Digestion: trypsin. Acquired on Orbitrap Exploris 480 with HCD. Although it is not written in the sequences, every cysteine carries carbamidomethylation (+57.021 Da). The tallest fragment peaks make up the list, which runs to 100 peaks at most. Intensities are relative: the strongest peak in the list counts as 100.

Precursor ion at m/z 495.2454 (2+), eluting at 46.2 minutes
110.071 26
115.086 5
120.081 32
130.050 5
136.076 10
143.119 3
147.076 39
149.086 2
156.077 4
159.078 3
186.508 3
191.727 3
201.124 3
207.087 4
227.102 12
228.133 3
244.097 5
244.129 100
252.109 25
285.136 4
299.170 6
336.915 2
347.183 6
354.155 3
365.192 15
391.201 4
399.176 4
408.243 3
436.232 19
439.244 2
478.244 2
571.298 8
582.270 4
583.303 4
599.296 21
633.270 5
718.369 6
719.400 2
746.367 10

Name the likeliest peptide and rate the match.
{"HNIAYFPQ": "high"}

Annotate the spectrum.
y1: 147.08
y2: 244.13
y3: 391.20
b2: 252.11
b3: 365.19
b4: 436.23
b5: 599.30
b6: 746.37
y1-NH3: 130.05
y2-NH3: 227.10
b3-H2O: 347.18
b5-NH3: 582.27
a5: 571.30
a6: 718.37
internal NI: 228.13
internal NIA: 299.17
imm. H: 110.07
imm. F: 120.08
imm. Y: 136.08

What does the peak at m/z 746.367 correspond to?
That peak, m/z 746.367, is b6: the first 6 residues (HNIAYF), charge 1+.

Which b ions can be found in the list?
b2, b3, b4, b5 and b6.